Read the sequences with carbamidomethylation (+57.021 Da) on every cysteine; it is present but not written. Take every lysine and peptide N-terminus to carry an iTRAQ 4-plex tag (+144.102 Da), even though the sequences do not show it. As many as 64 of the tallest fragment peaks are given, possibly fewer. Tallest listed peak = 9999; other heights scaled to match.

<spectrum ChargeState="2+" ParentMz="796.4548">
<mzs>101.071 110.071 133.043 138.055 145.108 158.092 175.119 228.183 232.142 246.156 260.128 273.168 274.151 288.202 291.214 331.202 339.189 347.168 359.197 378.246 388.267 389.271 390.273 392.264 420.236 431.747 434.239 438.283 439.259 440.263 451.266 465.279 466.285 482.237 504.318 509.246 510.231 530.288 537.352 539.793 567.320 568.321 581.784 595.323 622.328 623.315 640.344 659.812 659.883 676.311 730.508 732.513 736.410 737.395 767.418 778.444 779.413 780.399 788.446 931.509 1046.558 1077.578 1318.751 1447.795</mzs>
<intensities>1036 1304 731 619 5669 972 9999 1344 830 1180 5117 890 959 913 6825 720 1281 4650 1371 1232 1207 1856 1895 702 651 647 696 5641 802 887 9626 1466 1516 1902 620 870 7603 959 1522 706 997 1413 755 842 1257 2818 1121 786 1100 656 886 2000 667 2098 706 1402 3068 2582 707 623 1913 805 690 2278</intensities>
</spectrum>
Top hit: EKGSTASQVLQR (confidence 0.90)
PTMs: only the fixed ones | Molecular formula: C61[13C]6H118N20[15N]2O22 | Calculated mass: 1590.8933 Da | Bonds covered: 5 of 11 | Source protein: Solute carrier family 25 member 3 (Slc25a3, Q8VEM8) | Residues: 289-300 | Stretches of unproven order: G3-A6, S7-Q8, V9-Q11
Ion assignments: 101.071 imm(Q), 145.108 whole tag, 158.092 y1-NH3, 175.119 y1, 246.156 a1, 274.151 b1, 431.747 b6++, 530.288 b8-H2O++, 659.883 y11++, 931.509 b7-H2O, 1046.558 y10, 1077.578 b8, 1318.751 y11

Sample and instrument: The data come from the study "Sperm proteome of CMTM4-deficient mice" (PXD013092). Source organism: Mus musculus. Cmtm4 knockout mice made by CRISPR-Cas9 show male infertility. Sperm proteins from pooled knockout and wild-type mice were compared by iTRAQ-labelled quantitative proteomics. Proteins were cut into peptides with trypsin. Acquired on Q Exactive.